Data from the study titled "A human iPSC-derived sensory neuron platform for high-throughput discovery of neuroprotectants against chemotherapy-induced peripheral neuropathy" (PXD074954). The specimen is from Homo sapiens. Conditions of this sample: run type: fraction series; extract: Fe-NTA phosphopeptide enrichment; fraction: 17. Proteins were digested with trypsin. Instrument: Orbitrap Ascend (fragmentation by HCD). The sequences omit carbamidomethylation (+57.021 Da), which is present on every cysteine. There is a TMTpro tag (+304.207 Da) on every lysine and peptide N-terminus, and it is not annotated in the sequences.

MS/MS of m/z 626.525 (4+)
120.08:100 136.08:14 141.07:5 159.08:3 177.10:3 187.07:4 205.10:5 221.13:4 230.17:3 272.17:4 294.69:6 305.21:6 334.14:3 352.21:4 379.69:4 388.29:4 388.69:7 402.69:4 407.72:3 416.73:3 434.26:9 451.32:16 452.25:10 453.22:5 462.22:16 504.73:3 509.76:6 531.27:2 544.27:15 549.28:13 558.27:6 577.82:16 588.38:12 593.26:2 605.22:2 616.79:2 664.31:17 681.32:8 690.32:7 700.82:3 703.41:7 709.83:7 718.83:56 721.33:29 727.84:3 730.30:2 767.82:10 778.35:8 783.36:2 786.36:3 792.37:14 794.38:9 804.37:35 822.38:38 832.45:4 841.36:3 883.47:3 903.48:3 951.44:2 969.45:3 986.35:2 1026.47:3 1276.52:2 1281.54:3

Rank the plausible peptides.
1. EDDGTFGEYS(ph)DAEDHK, probability 0.99

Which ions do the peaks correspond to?
451.32 -> y1, 588.38 -> y2, 294.69 -> y2²⁺, 703.41 -> y3, 352.21 -> y3²⁺, 832.45 -> y4, 416.73 -> y4²⁺, 903.48 -> y5, 452.25 -> y5²⁺, 509.76 -> y6²⁺, 593.26 -> y7²⁺, 767.82 -> y10²⁺, 841.36 -> y11²⁺, 434.26 -> b1, 549.28 -> b2, 664.31 -> b3, 721.33 -> b4, 822.38 -> b5, 969.45 -> b6, 1026.47 -> b7, 407.72 -> y4-H2O²⁺, 544.27 -> y7-H3PO4²⁺, 690.32 -> y9-H3PO4²⁺, 730.30 -> y9-H2O²⁺, 718.83 -> y10-H3PO4²⁺, 792.37 -> y11-H3PO4²⁺, 531.27 -> b2-H2O, 804.37 -> b5-H2O, 951.44 -> b6-H2O, 794.38 -> a5, 141.07 -> int. GT-H2O, 159.08 -> int. GT, 177.10 -> int. FG-CO, 187.07 -> int. GE, 205.10 -> int. FG, 334.14 -> int. FGE, 120.08 -> immonium F, 136.08 -> immonium Y, 305.21 -> intact tag

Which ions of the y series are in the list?
y1, y2, y3, y4, y5, y6, y7, y10 and y11.

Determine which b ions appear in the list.
b1, b2, b3, b4, b5, b6 and b7.

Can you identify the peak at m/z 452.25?
m/z 452.25, ion y5²⁺, the last 5 residues (AEDHK), charge 2+.

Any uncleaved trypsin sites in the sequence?
Count: 0.